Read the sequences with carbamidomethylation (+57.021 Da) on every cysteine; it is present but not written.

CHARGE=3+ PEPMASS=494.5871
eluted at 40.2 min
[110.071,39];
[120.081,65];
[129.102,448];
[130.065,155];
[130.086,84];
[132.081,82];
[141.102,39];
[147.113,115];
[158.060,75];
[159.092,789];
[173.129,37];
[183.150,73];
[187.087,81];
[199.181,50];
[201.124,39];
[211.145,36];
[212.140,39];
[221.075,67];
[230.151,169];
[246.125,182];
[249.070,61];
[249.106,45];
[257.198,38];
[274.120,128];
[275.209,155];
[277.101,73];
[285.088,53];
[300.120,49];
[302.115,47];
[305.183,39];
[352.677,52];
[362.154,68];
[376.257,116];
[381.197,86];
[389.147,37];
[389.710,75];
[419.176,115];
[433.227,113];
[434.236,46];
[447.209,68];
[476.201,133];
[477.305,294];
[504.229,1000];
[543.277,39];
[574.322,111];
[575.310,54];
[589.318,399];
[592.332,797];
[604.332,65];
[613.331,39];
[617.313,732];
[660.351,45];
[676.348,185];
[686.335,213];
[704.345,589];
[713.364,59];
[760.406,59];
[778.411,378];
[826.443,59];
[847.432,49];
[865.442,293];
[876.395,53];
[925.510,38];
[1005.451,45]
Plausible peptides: unidentified
Measured neutral mass: 1480.739 Da

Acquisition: Taxon: Homo sapiens. Recorded for this sample: strain: HEK293T; material: cells; genotype: overexpression of Flag-tagged Amuc_2172; treatment: bait: Flag-Amuc_2172; extract: anti-Flag immunoprecipitation. Digestion protease: trypsin. Instrument: Orbitrap Fusion Lumos (fragmentation by HCD).